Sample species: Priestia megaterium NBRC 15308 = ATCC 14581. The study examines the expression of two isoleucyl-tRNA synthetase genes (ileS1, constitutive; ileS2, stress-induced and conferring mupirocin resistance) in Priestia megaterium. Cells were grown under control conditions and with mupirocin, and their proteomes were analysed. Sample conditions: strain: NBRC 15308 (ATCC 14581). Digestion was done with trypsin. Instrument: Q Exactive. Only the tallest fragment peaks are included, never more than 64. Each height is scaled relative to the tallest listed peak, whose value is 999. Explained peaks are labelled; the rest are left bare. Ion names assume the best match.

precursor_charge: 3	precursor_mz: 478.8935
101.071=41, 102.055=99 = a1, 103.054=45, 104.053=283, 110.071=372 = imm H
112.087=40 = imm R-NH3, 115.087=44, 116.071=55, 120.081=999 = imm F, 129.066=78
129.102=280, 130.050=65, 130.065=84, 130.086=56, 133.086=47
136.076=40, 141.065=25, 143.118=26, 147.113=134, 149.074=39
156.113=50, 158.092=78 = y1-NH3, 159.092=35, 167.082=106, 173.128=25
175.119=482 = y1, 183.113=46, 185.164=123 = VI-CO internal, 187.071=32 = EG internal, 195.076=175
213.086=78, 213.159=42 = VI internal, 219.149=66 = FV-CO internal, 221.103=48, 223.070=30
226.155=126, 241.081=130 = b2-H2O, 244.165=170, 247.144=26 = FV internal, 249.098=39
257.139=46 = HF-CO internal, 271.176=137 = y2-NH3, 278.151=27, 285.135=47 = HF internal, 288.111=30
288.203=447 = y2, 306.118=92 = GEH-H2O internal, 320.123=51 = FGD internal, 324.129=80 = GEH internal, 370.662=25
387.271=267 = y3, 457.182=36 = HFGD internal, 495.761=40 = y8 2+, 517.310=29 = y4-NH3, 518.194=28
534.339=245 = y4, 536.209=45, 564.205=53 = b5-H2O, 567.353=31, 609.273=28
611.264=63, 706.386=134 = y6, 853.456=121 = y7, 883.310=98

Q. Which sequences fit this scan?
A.
#1 EEGEHFGDFVIR (high)

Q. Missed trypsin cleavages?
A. Missed sites: 0.

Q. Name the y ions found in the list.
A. y1, y2, y3, y4, y6, y7 and y8.